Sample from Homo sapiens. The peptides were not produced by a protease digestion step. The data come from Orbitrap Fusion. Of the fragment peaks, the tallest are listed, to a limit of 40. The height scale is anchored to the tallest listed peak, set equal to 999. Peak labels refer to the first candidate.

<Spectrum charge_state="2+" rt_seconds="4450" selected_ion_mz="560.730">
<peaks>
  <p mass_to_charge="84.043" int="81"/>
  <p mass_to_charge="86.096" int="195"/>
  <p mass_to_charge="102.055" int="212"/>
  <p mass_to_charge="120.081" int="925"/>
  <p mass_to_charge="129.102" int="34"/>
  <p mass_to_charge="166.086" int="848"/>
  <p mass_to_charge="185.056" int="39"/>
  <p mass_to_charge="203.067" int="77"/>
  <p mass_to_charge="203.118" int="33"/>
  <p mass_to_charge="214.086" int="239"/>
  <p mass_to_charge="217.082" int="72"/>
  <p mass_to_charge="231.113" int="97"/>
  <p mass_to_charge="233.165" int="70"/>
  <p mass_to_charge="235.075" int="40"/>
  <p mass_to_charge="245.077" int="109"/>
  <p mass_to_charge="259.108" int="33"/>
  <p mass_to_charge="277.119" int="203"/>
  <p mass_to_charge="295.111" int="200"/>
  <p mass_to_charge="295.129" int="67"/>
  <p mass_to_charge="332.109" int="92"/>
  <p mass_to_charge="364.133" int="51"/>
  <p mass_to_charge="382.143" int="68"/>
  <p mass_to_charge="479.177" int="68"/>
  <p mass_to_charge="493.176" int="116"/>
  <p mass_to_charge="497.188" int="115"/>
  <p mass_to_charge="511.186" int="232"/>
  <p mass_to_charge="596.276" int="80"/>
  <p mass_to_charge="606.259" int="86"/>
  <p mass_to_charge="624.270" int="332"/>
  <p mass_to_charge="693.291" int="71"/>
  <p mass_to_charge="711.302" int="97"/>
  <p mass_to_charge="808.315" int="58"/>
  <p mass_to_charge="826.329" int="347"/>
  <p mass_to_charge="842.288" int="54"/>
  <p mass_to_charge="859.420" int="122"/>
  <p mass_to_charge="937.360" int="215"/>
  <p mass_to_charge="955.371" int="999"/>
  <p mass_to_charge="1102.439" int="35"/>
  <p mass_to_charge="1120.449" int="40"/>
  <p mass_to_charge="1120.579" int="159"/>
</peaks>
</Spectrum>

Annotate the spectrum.
166.086 y(1)
295.129 y(2)
497.188 y(4)
295.111 b(2)
382.143 b(3)
511.186 b(4)
624.270 b(5)
711.302 b(6)
826.329 b(7)
955.371 b(8)
277.119 y(2)-H2O
479.177 y(4)-H2O
231.113 b(2)-CH4SO
364.133 b(3)-H2O
493.176 b(4)-H2O
606.259 b(5)-H2O
693.291 b(6)-H2O
808.315 b(7)-H2O
937.360 b(8)-H2O
596.276 a(5)
1120.449 precursor
185.056 SD-H2O internal
203.067 SD internal
217.082 SE internal
235.075 M[Oxidation]S internal
245.077 DE internal
332.109 SDE internal
86.096 Imm-L/I
102.055 Imm-E
120.081 Imm-F

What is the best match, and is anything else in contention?
1. FM[Oxidation]SEISDEF (confidence 0.99)